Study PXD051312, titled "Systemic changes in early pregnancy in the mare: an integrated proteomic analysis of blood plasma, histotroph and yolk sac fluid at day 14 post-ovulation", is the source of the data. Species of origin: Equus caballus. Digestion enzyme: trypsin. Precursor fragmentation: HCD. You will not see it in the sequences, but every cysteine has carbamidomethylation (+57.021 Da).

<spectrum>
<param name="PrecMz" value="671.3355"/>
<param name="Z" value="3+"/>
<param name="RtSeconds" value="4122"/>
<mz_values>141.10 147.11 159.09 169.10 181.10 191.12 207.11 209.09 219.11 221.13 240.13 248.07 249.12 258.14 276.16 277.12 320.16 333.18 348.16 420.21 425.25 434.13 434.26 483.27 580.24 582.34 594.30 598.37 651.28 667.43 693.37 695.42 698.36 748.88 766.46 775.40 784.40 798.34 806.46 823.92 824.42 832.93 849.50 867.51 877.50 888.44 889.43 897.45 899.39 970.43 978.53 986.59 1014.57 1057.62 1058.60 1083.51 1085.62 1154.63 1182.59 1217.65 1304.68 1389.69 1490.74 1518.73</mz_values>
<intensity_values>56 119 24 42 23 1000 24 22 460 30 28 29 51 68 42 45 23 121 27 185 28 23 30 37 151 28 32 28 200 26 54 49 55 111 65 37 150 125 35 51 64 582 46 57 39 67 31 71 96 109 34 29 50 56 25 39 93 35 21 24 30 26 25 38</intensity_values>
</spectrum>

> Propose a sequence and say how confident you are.
AFEPATGRVIATFACSGEK
Certainty: 99%

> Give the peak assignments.
147.11 y1+, 276.16 y2+, 333.18 y3+, 420.21 y4+, 580.24 y5+, 651.28 y6+, 798.34 y7+, 899.39 y8+, 970.43 y9+, 1083.51 y10+, 1182.59 y11+, 698.36 y13++, 748.88 y14++, 784.40 y15++, 832.93 y16++, 897.45 y17++, 219.11 b2+, 348.16 b3+, 258.14 y2-H2O+, 775.40 y15-H2O++, 823.92 y16-H2O++, 824.42 y16-NH3++, 888.44 y17-H2O++, 191.12 a2+, 320.16 a3+, 141.10 PA-CO internal, 169.10 PA internal, 221.13 TF-CO internal, 248.07 CS internal, 249.12 TF internal, 277.12 FE internal, 434.13 CSGE internal, 483.27 PATGR internal, 582.34 PATGRV internal

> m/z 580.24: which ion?
Peak m/z 580.24 -> y5+: the last 5 residues (CSGEK), charge 1+.

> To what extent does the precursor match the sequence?
That is an error of +0.7 ppm, since the calculated m/z is 671.3350.

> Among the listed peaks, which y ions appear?
y1, y2, y3, y4, y5, y6, y7, y8, y9, y10, y11, y13, y14, y15, y16 and y17.

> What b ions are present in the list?
b2 and b3.